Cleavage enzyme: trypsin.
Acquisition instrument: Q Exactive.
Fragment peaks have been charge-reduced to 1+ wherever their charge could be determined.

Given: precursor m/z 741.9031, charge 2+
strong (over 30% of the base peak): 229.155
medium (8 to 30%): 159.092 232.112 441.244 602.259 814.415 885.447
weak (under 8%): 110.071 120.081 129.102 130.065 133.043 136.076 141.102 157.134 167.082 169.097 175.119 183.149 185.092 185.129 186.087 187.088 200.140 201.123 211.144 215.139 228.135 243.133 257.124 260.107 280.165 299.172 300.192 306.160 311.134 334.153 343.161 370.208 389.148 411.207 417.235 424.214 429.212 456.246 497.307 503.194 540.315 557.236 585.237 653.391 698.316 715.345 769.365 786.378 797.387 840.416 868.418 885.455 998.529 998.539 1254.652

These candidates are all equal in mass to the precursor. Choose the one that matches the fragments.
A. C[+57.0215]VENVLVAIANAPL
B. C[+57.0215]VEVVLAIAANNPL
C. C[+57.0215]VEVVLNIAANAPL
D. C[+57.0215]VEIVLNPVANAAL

It is A, C[+57.0215]VENVLVAIANAPL.

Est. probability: 99%
Annotated peaks:
| m/z | ion |
|---|---|
| 229.155 | y2 |
| 602.259 | b5 |
| 885.447 | b8 |
| 232.112 | a2 |
| 814.415 | b7 |
| 300.192 | y3 |
| 715.345 | b6 |
| 260.107 | b2 |
| 868.418 | b8-NH3 |
| 370.208 | internal AIAN |
| 186.087 | internal AN |
| 169.097 | internal AP |
| 585.237 | b5-NH3 |
| 503.194 | b4 |
| 257.124 | internal ANA |
| 343.161 | internal VEN |
| 389.148 | b3 |
| 1254.652 | b12 |
| 698.316 | b6-NH3 |
| 185.129 | internal AI |
| 299.172 | internal IAN |
| 211.144 | y2-H2O |
| 797.387 | b7-NH3 |
| 998.529 | b9 |
| 133.043 | a1 |
| 141.102 | internal AP-CO |
| 157.134 | internal AI-CO |
| 456.246 | internal ENVL |